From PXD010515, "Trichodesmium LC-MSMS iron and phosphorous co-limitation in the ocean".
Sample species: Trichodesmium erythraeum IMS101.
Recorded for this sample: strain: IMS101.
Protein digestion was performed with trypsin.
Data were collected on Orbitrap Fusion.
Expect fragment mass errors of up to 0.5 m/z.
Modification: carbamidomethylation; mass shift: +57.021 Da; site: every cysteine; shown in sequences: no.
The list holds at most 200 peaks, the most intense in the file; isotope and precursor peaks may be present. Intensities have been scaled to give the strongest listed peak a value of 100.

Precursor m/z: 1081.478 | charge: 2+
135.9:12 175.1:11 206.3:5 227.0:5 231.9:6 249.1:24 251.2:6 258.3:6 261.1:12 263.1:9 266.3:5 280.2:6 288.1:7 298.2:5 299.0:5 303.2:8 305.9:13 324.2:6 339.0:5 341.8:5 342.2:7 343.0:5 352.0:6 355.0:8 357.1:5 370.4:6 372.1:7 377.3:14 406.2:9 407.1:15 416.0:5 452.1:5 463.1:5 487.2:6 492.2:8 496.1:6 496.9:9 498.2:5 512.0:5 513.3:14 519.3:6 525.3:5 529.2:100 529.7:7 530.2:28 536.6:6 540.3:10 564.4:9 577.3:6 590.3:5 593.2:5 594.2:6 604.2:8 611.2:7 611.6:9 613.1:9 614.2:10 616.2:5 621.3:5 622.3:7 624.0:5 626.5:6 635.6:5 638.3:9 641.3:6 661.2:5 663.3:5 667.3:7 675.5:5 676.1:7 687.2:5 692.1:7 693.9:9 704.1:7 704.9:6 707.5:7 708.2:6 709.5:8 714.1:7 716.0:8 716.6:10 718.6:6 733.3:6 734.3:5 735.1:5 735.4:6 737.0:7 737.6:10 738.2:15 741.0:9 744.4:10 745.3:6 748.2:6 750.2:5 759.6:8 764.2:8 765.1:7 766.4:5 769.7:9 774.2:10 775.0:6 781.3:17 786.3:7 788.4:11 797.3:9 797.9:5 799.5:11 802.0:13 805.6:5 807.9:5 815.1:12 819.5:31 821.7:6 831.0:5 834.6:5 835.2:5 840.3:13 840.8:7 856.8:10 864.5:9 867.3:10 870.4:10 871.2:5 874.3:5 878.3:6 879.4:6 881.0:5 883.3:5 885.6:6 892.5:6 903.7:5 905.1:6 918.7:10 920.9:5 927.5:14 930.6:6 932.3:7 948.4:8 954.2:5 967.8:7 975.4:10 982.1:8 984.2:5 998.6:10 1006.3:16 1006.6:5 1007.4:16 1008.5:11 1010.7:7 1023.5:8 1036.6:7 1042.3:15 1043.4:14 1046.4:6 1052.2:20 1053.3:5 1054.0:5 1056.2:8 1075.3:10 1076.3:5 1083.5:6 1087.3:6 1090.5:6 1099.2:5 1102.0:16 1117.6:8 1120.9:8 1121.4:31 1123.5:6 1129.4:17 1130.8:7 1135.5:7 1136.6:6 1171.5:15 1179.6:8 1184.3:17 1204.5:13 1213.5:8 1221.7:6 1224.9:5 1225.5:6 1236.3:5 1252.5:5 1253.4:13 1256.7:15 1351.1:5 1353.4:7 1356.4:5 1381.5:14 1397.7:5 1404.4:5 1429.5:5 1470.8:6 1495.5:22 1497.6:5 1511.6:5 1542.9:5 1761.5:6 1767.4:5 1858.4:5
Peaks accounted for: 175.1 y1 +R | 303.2 y2 +Q | 529.2 y4 +PE | 878.3 y7 +FSD | 1006.3 y9 +GA | 1121.4 y10 +N(+0.98) | 1252.5 y11 +M | 1381.5 y12 +E | 1495.5 y13 +N | 249.1 b2 +FT | 305.9 b3 +G | 667.3 b6 +VVY | 781.3 b7 +N | 1213.5 b11 | 870.4 y15-H2O^2+ | 288.1 b3-H2O | 135.9 imm. Y
Peptide candidates:
- FTGVVYNEMN(+0.98)GAFSDPEQR, high
PTMs: deamidation on N10 | Elemental formula: C94H136N24O33S | Backbone bonds with an ion: 12 of 18 | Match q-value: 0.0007 | Source protein: Peptidase M16C associated (Tery_1179, Q116N7) | Taxon: Trichodesmium erythraeum